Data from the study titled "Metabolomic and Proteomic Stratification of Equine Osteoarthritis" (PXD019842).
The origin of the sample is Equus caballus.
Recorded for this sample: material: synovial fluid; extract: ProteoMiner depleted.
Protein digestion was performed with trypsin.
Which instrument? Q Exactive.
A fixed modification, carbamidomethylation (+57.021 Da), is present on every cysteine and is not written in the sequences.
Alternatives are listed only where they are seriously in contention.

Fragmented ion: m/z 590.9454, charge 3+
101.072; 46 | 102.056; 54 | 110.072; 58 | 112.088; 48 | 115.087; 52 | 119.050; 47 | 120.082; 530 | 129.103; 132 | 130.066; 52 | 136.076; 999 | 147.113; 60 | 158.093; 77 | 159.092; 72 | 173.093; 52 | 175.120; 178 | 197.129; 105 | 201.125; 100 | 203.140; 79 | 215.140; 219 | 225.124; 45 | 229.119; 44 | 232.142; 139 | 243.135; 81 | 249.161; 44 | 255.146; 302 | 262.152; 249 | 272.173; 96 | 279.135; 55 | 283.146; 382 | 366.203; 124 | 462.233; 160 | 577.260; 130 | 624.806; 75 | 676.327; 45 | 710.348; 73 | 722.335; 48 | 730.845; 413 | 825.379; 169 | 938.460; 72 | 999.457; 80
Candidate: YFPDRETWVDAESR
Confidence: almost certain
Calculated monoisotopic mass: 1769.8009 Da
Mass error: +7.6 ppm
Explained intensity: 60%
Precursor neutral mass: 1769.814 Da
Order taken from the database: Y1-F2, P3-D4, R5-W8, A11-E12
Interpreted peaks:
101.072; 46 <?> | 102.056; 54 <E immonium> | 110.072; 58 <?> | 112.088; 48 <R-NH3 immonium> | 115.087; 52 <?> | 119.050; 47 <?> | 120.082; 530 <F immonium> | 129.103; 132 <?> | 130.066; 52 <?> | 136.076; 999 <Y immonium> | 147.113; 60 <?> | 158.093; 77 <y1-NH3> | 159.092; 72 <W immonium> | 173.093; 52 <?> | 175.120; 178 <y1> | 197.129; 105 <?> | 201.125; 100 <?> | 203.140; 79 <?> | 215.140; 219 <?> | 225.124; 45 <?> | 229.119; 44 <?> | 232.142; 139 <?> | 243.135; 81 <?> | 249.161; 44 <?> | 255.146; 302 <?> | 262.152; 249 <y2> | 272.173; 96 <?> | 279.135; 55 <?> | 283.146; 382 <a2> | 366.203; 124 <?> | 462.233; 160 <y4> | 577.260; 130 <y5> | 624.806; 75 <y10 2+> | 676.327; 45 <y6> | 710.348; 73 <?> | 722.335; 48 <y12-NH3 2+> | 730.845; 413 <y12 2+> | 825.379; 169 <?> | 938.460; 72 <?> | 999.457; 80 <?>